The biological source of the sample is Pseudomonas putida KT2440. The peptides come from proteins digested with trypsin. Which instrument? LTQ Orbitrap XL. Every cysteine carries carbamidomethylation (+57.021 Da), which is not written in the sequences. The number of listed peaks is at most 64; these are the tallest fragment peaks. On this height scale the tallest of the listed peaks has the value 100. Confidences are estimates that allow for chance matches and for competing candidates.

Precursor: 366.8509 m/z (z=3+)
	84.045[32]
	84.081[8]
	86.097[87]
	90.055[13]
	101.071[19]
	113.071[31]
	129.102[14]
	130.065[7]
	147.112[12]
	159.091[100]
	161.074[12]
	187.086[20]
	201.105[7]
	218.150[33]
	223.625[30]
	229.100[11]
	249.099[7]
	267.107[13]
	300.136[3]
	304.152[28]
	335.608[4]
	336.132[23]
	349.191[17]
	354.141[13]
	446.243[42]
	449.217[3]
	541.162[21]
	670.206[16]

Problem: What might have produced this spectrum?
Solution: EHSLWPMAK 99%

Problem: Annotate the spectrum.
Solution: 84.045 is immonium E-H2O, 84.081 is immonium K-NH3, 86.097 is immonium L/I, 129.102 is y1-H2O, 147.112 is y1, 159.091 is immonium W, 201.105 is internal-PM-CO, 218.150 is y2, 223.625 is y4++, 229.100 is internal-PM, 249.099 is b2-H2O, 267.107 is b2, 300.136 is internal-PMA, 336.132 is b3-H2O, 349.191 is y3, 354.141 is b3, 446.243 is y4, 449.217 is b4-H2O

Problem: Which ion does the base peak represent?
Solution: Identity of m/z 159.091: immonium W - the immonium ion of tryptophan.

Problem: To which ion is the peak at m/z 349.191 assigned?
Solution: The peak at m/z 349.191 comes from y3, that is, the last 3 residues (MAK), charge 1+.

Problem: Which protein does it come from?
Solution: Ribonuclease D (rnd, Q88E75), residues 242 to 250.

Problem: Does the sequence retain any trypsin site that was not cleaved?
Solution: Count: 0.